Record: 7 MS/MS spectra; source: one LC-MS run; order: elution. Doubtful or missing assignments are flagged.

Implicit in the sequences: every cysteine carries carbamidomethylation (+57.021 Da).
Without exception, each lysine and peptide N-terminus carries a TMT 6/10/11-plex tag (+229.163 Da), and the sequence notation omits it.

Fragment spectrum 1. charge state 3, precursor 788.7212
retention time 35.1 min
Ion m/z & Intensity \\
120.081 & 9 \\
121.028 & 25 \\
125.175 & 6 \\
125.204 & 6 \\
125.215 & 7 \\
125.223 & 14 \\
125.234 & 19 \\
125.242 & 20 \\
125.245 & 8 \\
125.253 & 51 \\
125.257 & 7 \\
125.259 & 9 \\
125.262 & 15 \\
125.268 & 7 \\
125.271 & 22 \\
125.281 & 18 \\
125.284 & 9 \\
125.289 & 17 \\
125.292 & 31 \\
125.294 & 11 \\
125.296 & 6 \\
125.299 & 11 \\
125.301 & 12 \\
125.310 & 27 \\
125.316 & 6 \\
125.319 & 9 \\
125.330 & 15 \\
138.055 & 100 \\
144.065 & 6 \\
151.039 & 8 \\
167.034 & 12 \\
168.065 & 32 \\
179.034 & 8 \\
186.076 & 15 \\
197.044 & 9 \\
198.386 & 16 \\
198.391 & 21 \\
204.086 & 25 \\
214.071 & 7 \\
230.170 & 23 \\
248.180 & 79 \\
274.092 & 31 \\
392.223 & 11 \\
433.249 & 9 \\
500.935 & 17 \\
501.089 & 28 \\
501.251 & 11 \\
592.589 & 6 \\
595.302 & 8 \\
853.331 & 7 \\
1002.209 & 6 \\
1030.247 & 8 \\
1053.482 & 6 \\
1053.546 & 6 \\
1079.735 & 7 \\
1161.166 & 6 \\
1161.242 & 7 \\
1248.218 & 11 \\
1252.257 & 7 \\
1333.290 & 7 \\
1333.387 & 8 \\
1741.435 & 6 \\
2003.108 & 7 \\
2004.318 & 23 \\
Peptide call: none found

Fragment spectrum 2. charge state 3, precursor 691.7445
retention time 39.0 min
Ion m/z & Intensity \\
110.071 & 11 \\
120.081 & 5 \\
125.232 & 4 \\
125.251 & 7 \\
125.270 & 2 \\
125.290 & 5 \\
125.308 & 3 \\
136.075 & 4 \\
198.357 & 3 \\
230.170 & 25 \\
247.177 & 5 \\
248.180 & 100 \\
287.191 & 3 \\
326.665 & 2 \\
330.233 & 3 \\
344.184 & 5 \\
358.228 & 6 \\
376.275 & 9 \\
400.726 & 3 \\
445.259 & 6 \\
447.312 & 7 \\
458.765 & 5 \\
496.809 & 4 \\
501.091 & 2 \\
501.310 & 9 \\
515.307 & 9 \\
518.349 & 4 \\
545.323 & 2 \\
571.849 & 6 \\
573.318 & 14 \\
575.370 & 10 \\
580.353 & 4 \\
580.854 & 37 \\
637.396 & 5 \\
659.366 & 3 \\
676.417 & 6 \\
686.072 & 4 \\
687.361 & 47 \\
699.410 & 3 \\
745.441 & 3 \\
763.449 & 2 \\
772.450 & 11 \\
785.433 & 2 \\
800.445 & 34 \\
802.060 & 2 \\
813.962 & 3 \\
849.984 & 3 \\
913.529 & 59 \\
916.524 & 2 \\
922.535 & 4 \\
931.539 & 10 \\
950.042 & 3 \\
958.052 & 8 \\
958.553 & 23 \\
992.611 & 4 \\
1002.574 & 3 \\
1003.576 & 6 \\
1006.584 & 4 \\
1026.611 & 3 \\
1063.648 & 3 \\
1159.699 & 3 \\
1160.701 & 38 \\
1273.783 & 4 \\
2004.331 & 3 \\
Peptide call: no peptide assigned

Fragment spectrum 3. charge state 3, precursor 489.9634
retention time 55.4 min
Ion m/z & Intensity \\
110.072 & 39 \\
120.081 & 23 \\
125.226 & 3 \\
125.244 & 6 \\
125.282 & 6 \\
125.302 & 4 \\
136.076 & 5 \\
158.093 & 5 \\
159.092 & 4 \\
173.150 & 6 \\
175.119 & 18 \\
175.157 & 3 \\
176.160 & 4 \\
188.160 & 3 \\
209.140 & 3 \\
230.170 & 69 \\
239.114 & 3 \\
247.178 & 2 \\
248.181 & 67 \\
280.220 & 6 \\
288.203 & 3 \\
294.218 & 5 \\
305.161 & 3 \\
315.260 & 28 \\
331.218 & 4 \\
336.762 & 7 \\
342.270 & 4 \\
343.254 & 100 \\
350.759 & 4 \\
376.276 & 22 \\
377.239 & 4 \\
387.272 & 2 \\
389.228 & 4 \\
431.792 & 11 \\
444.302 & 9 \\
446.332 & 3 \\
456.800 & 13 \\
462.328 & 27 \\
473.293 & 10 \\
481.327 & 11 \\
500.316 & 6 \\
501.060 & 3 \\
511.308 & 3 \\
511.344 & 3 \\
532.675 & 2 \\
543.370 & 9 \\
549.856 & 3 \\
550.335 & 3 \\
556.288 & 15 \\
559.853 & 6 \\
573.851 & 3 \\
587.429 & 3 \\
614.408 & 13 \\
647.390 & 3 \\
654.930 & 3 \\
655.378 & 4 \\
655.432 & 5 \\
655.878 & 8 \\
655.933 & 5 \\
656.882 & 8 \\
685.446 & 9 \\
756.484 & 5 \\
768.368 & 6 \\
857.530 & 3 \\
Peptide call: KLPDSFFR
Reliability: 0.80
Close rivals: other (prob. 0.20)
Ion assignments:
mz,ion
120.081,F immonium
158.093,y1-NH3
175.119,y1
230.170,whole tag
294.218,b1^2+
305.161,y2-NH3
350.759,b2^2+
456.800,b4^2+
500.316,b5^2+
556.288,y4
573.851,b6^2+
587.429,b1
647.390,b7^2+
768.368,y6

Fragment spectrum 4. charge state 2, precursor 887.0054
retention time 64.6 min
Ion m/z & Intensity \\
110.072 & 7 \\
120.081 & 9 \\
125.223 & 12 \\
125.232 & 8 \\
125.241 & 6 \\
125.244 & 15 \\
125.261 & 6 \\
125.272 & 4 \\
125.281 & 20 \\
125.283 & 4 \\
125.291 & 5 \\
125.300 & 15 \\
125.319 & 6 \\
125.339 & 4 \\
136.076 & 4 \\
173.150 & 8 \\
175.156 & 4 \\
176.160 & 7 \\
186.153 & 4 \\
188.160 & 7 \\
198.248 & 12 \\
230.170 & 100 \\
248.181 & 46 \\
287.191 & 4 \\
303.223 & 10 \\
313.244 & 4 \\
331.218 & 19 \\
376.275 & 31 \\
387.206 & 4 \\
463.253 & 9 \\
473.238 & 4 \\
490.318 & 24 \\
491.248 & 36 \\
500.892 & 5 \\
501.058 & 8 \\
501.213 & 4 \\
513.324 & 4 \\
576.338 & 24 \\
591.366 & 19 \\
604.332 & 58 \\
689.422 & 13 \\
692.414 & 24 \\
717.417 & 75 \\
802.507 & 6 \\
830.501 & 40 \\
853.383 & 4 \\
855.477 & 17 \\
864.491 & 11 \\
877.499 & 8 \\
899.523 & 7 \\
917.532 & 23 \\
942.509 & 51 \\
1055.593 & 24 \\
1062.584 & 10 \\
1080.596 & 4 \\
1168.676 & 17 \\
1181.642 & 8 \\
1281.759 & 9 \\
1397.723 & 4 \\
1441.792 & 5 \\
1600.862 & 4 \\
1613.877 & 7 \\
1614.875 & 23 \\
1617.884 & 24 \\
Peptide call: none found

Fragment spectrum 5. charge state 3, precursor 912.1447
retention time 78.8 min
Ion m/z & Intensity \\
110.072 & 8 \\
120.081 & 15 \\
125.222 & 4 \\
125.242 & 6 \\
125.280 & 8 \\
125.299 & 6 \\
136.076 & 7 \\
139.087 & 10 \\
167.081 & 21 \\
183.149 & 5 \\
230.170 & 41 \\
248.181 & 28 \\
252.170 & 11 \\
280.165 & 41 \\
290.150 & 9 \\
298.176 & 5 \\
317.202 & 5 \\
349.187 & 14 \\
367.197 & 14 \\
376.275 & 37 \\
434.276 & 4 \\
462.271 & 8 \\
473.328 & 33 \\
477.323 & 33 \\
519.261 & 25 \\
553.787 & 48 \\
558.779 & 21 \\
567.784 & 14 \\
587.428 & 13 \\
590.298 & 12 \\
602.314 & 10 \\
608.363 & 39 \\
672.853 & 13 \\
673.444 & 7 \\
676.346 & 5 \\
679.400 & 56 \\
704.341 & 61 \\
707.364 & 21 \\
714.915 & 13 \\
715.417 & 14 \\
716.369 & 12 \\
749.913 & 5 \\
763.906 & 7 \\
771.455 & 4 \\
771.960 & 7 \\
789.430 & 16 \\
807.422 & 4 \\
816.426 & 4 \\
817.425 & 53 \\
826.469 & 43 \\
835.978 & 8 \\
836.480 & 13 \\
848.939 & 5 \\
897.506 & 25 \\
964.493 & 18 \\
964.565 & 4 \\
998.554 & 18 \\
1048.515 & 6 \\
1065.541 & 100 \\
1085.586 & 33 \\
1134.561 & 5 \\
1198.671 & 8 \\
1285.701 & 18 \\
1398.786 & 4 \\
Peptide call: unidentified

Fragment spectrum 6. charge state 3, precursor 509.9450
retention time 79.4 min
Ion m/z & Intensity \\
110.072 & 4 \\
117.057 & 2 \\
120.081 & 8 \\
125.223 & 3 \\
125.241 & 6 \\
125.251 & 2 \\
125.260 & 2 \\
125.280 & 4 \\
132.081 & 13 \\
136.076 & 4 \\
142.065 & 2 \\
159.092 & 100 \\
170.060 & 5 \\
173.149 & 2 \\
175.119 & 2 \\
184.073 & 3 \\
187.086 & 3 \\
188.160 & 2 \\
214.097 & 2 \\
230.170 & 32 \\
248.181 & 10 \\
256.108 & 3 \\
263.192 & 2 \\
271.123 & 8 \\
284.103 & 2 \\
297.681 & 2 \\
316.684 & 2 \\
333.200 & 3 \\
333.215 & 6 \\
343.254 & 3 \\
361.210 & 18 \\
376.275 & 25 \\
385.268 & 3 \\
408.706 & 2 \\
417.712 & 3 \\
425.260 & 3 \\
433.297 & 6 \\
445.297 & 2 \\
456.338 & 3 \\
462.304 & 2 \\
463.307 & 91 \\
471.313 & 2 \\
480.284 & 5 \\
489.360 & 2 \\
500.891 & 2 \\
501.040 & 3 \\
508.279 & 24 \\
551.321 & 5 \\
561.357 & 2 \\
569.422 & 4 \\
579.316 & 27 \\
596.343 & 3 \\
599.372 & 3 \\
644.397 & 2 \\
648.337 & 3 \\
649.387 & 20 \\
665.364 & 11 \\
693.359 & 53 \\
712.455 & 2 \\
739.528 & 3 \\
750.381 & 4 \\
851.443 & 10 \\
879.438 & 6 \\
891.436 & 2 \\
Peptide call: MFANWWSK
Reliability: 0.95
Close rivals: -
Mods: only the fixed ones
Theoretical neutral mass: 1526.8110 Da
Order not fixed by the main ion series: none
Ion assignments:
mz,ion
120.081,F immonium
159.092,W immonium
230.170,whole tag
316.684,y3-NH3^2+
333.215,a1
361.210,b1
376.275,y1
445.297,y2-H2O
463.307,y2
480.284,a2
508.279,b2
551.321,a3
579.316,b3
649.387,y3
665.364,a4
693.359,b4
851.443,a5
879.438,b5

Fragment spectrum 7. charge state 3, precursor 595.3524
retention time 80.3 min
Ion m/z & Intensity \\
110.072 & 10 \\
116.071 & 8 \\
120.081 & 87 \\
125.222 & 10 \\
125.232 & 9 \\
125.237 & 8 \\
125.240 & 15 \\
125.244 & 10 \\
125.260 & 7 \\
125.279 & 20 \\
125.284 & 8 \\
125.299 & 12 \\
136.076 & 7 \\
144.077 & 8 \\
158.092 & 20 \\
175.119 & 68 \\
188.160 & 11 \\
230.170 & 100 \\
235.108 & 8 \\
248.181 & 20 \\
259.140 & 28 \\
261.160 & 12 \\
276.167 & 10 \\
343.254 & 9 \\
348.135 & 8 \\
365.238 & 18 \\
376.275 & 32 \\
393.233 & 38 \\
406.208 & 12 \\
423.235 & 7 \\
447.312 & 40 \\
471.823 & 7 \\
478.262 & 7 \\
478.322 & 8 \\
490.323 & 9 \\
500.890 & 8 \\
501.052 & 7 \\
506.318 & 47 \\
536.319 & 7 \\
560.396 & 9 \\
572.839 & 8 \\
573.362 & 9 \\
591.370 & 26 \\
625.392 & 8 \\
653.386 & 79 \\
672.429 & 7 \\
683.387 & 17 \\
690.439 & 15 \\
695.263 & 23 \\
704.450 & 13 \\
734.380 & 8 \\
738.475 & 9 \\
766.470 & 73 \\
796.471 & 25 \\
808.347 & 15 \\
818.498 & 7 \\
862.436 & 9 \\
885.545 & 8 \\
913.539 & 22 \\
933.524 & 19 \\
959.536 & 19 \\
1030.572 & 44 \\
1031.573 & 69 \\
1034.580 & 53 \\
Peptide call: IFTVQDFGSLAK
Reliability: 0.99
Close rivals: -
Mods: only the fixed ones
Theoretical neutral mass: 1783.0286 Da
Order not fixed by the main ion series: G8-S9
Ion assignments:
mz,ion
120.081,F immonium
230.170,whole tag
343.254,b1
376.275,y1
447.312,y2
490.323,b2
560.396,y3
573.362,b3-H2O
591.370,b3
672.429,b4-H2O
690.439,b4
704.450,y5
818.498,b5
933.524,b6

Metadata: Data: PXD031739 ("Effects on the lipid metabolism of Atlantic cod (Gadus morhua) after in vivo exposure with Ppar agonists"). The specimen is from Gadus morhua. Juvenile male Atlantic cod were injected with the Ppar agonists WY-14,643 or GW501516 at low and high dose, or with solvent control. Liver proteomics with TMT 10-plex labelling was used to study effects on lipid metabolism. The sample: material: liver. The protein sample was treated with trypsin for digestion. MS instrument: Q Exactive | fragmentation: HCD.